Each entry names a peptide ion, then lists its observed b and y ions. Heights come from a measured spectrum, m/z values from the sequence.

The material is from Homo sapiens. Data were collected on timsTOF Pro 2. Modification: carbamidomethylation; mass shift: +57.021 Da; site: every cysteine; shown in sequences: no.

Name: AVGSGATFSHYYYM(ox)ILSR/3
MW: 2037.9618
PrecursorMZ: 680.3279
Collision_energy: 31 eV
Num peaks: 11
315.166 555 b4+
621.283 541 b12++
631.305 985 y9++
748.356 999 y11++
798.418 395 y6+
798.879 673 y12++
834.398 680 y13++
862.909 590 y14++
906.425 659 y15++
934.935 964 y16++
961.481 278 y7+

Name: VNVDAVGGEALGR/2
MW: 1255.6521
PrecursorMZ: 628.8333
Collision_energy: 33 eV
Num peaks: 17
214.119 200 b2+
313.187 142 b3+
416.262 106 y4+
428.214 196 b4+
499.251 145 b5+
545.304 152 y5+
598.320 124 b6+
602.326 248 y6+
655.341 91 b7+
659.347 999 y7+
712.362 91 b8+
758.416 951 y8+
829.453 305 y9+
912.442 134 b10+
944.480 528 y10+
1043.548 386 y11+
1157.591 92 y12+

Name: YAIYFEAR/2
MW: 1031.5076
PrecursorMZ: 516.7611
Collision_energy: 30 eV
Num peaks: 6
348.192 899 b3+
375.199 624 y3+
522.267 612 y4+
685.330 999 y5+
798.414 425 y6+
869.452 593 y7+

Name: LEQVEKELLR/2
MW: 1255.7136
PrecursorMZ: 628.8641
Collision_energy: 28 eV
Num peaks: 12
243.134 558 b2+
371.193 98 b3+
401.287 586 y3+
530.330 615 y4+
599.304 394 b5+
658.425 999 y5+
727.398 535 b6+
787.467 577 y6+
856.441 657 b7+
886.536 506 y7+
1014.594 718 y8+
1143.637 567 y9+

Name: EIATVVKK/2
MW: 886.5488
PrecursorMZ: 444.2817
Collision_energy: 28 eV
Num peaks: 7
275.208 479 y2+
374.276 166 y3+
473.345 999 y4+
574.392 590 y5+
645.429 520 y6+
741.451 506 b7+
758.513 548 y7+

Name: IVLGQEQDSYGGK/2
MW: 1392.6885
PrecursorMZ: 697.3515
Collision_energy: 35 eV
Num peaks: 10
213.160 430 b2+
261.156 999 y3+
626.278 412 y6+
754.337 587 y7+
768.425 780 b7+
883.379 631 y8+
1011.438 596 y9+
1068.459 579 y10+
1133.547 394 b10+
1181.543 955 y11+

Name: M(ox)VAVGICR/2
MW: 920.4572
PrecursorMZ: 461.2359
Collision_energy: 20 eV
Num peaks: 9
247.111 640 b2+
318.148 699 b3+
335.150 351 y2+
417.217 566 b4+
448.234 406 y3+
505.255 999 y4+
604.324 500 y5+
675.361 866 y6+
774.429 207 y7+

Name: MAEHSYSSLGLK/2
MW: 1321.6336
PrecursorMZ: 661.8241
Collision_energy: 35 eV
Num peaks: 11
317.218 936 y3+
469.186 652 b4+
556.218 894 b5+
604.366 988 y6+
767.430 894 y7+
806.314 683 b7+
854.462 999 y8+
991.521 379 y9+
1006.430 95 b9+
1063.451 442 b10+
1120.563 852 y10+

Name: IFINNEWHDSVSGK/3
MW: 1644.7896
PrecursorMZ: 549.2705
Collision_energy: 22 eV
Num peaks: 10
261.160 350 b2+
365.180 326 y7++
458.220 132 y8++
592.294 304 y6+
636.784 330 y11++
693.326 999 y12++
721.839 306 b12++
766.860 616 y13++
915.432 150 y8+
1158.517 227 y10+

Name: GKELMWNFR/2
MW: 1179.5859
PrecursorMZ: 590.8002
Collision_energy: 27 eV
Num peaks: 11
315.166 999 b3+
428.250 580 b4+
436.230 525 y3+
559.291 825 b5+
622.310 869 y4+
745.370 355 b6+
753.350 592 y5+
859.413 675 b7+
866.434 434 y6+
995.477 466 y7+
1006.482 750 b8+

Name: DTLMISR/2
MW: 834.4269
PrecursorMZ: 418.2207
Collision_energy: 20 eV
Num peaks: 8
217.082 245 b2+
262.151 234 y2+
330.166 284 b3+
375.235 624 y3+
461.206 198 b4+
506.276 999 y4+
619.360 860 y5+
720.407 102 y6+